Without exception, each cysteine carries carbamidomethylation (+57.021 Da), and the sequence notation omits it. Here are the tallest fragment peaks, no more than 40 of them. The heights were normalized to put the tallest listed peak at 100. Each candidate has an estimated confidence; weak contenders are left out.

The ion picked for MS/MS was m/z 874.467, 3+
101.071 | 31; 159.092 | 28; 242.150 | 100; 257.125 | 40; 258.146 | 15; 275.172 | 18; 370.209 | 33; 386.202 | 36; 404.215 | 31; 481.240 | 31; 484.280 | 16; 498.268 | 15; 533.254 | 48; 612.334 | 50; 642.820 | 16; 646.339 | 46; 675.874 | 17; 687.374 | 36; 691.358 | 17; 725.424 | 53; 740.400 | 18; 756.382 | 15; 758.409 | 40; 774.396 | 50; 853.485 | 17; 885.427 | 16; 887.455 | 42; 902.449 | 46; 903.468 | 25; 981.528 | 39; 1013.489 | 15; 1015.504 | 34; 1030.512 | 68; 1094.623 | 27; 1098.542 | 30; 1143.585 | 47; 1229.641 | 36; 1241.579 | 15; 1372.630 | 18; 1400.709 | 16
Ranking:
  LQLEQIQQLQQQLQQQLEEQK [very high]
Mods: none; Share of listed intensity explained: 69%; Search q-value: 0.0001; From protein: Protein bassoon (Bsn, O88778); Location: 2444-2464; Species: Rattus norvegicus; Residues the ladder does not order: L1-Q2, L3-E4, Q20-K21
Assignments:
* 101.071 = immonium Q
* 242.150 = b2
* 257.125 = int QQ
* 258.146 = y2-NH3
* 275.172 = y2
* 370.209 = int QIQ
* 386.202 = y3-H2O
* 404.215 = y3
* 484.280 = b4
* 498.268 = int QIQQ
* 533.254 = y4
* 612.334 = b5
* 646.339 = y5
* 691.358 = y11-H2O^2+
* 725.424 = b6
* 756.382 = y6-H2O
* 774.396 = y6
* 853.485 = b7
* 885.427 = y7-NH3
* 902.449 = y7
* 981.528 = b8
* 1013.489 = y8-NH3
* 1030.512 = y8
* 1094.623 = b9
* 1143.585 = y9

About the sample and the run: Sample source (organism): Rattus norvegicus. Recorded for this sample: strain: Sprague-Dawley; material: primary hippocampal neurons; extract: streptavidin pull-down of biotinylated proteins. The protease used was trypsin. Precursor fragmentation: HCD.